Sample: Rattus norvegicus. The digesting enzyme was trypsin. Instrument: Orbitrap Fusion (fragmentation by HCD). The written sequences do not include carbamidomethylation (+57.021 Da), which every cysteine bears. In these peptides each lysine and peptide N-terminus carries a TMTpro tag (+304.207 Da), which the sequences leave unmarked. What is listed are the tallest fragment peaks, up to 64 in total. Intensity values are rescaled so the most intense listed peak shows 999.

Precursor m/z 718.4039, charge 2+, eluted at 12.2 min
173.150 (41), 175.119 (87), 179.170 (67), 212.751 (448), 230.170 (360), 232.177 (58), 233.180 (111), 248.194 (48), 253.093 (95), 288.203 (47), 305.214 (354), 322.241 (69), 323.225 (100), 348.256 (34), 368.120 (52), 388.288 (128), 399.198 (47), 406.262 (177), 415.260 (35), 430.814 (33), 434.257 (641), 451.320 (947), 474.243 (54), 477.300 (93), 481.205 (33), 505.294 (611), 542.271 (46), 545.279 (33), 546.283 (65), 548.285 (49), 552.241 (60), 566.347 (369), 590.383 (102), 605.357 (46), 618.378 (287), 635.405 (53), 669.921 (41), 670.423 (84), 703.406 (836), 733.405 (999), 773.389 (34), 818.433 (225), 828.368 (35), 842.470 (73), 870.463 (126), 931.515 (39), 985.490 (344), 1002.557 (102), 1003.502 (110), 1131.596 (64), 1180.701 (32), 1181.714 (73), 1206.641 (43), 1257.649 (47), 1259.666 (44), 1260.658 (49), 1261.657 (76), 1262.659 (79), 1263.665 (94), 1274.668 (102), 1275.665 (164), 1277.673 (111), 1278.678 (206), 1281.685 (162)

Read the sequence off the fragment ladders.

The precursor's neutral mass is 1434.793 Da, given m/z 718.4039 and charge 2+.

y series from the C-terminal end, starting value H2O + H+ (19.018):
y1 451.320: +432.302 = K(+304.21)
y2 566.347: +115.027 = D
y3 703.406: +137.059 = H
y4 818.433: +115.027 = D
y5 931.515: +113.082 = L/I
y6 1002.557: +71.042 = A
From the final y ion to the whole peptide (MH+): 433.24 = E with the terminal +304.21

b ions: N-terminus first, starting mass one proton (1.007):
b1 434.257: +433.250 = E with the terminal +304.21
b2 505.294: +71.037 = A
b3 618.378: +113.084 = L/I
b4 733.405: +115.027 = D
b5 870.463: +137.058 = H
b6 985.490: +115.027 = D
From the last b ion up to MH+ less water: 432.30 = K(+304.21)

Calculated mass 1434.796 Da; matched peptide EAIDHDK. Note that the steps do not separate L from I.

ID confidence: 99%
Fragment annotation: 451.320 y1 +K, 566.347 y2 +D, 703.406 y3 +H, 818.433 y4 +D, 931.515 y5 +I, 1002.557 y6 +A, 434.257 b1 +E, 505.294 b2 +A, 618.378 b3 +I, 733.405 b4 +D, 870.463 b5 +H, 985.490 b6 +D, 406.262 a1, 477.300 a2, 590.383 a3, 842.470 a5, 253.093 internal-DH, 368.120 internal-DHD, 481.205 internal-IDHD, 305.214 intact tag